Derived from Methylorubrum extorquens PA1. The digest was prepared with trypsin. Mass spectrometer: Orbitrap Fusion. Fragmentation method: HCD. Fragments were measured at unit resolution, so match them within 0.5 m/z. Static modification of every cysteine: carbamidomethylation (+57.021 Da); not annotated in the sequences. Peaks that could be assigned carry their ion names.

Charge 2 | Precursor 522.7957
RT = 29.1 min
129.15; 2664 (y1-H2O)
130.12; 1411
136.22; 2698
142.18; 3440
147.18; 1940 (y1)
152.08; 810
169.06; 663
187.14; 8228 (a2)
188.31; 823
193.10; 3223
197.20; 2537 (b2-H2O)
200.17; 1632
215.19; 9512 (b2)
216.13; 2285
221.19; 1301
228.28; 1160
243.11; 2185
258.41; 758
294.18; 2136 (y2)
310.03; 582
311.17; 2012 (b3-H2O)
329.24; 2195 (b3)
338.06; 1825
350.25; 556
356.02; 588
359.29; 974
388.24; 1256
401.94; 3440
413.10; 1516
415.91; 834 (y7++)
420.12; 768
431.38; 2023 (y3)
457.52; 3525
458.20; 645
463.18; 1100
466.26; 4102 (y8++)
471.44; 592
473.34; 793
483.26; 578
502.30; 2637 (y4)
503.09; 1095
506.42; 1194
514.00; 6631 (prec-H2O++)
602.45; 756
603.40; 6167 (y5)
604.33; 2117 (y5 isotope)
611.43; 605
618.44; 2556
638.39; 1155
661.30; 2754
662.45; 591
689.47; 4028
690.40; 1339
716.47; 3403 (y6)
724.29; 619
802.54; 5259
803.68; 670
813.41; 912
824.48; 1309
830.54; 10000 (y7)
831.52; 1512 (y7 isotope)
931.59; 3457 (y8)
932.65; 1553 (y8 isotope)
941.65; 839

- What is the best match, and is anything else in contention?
  ITNLTAHFK [99%]

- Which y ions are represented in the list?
  y1, y2, y3, y4, y5, y6, y7 and y8.

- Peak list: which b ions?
  b2 and b3.

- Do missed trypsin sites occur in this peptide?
  Zero.